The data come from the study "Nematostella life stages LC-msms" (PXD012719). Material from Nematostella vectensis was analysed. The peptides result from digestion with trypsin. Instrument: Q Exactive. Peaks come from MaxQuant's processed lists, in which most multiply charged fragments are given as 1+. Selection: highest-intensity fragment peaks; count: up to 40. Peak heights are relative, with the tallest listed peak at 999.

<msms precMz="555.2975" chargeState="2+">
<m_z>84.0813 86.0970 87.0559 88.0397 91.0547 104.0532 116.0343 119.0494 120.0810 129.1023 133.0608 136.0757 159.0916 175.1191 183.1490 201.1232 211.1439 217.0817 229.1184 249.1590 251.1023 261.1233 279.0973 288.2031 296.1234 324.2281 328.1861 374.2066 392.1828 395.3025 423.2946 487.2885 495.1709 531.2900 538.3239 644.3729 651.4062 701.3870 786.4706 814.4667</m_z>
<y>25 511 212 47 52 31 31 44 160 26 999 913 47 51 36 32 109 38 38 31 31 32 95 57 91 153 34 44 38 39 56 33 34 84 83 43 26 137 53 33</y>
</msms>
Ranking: {"YPLLVDLYN": "confident"}
Molecular formula: C54H80N10O15
Calculated mass: 1108.5805 Da
Error: -0.0 ppm
Bonds covered: 6 of 8
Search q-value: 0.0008
From protein: Glutathione transferase (NEMVEDRAFT_v1g192646, A7SR87)
Organism: Nematostella vectensis
Measured neutral mass: 1108.580 Da
Identified fragments:
ion	m/z
y1	133.0608
y2	296.1234
b2	261.1233
b3	374.2066
b4	487.2885
b6	701.3870
b7	814.4667
y1-NH3	116.0343
y2-NH3	279.0973
y3-NH3	392.1828
a7	786.4706
int. PL-CO	183.1490
int. DL-CO	201.1232
int. PL	211.1439
int. DL	229.1184
int. PLL	324.2281
int. LVD	328.1861
int. PLLV	423.2946
int. PLLVD	538.3239
int. PLLVDL	651.4062
imm. L/I	86.0970
imm. N	87.0559
imm. D	88.0397
imm. Y	136.0757